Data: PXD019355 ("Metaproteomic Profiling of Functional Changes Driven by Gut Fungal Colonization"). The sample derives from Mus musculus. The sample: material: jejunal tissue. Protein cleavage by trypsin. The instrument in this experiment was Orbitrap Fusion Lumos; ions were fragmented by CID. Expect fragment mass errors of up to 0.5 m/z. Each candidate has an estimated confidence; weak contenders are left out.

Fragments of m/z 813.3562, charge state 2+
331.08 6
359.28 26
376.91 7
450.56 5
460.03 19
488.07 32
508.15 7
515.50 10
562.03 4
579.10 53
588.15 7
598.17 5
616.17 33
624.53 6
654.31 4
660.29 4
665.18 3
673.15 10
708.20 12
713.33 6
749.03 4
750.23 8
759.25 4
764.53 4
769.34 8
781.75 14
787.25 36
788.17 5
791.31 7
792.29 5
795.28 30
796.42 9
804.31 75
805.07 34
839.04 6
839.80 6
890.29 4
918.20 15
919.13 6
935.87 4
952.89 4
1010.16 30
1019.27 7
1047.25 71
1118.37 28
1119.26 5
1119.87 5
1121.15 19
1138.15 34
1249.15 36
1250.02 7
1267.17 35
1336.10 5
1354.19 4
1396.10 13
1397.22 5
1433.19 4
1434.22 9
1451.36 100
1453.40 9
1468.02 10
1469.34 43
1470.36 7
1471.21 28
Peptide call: [+229.1629]-EEQGNMEAMSDR [99%]
PTMs: a TMT 6/10/11-plex tag on the N-terminus | Elemental formula: C60[13C]4H105N18[15N]O26S2 | Theoretical neutral mass: 1624.7024 Da | Error: -2.8 ppm | Bonds covered: 10 of 11 | Protein's organism: Mus musculus | Observed mass: 1624.698 Da | Cleavage: one end was not made by the enzyme
Peak identities: {"a1": 331.08, "b1": 359.28, "y3": 376.91, "a2": 460.03, "b2": 488.07, "y4": 508.15, "y5-NH3": 562.03, "y5": 579.10, "a3": 588.15, "b3-H2O": 598.17, "b3": 616.17, "b4": 673.15, "y6": 708.20, "a5": 759.25, "b5-H2O": 769.34, "b5": 787.25, "b5 iso1": 788.17, "precursor-H2O(2+)": 804.31, "y7": 839.04, "a6": 890.29, "b6": 918.20, "b6 iso1": 919.13, "y9": 1010.16, "a7": 1019.27, "b7": 1047.25, "b8": 1118.37, "b8 iso1": 1119.26, "y10-NH3": 1121.15, "y10": 1138.15, "b9": 1249.15, "b9 iso1": 1250.02, "y11": 1267.17, "b11-NH3": 1434.22, "b11": 1451.36}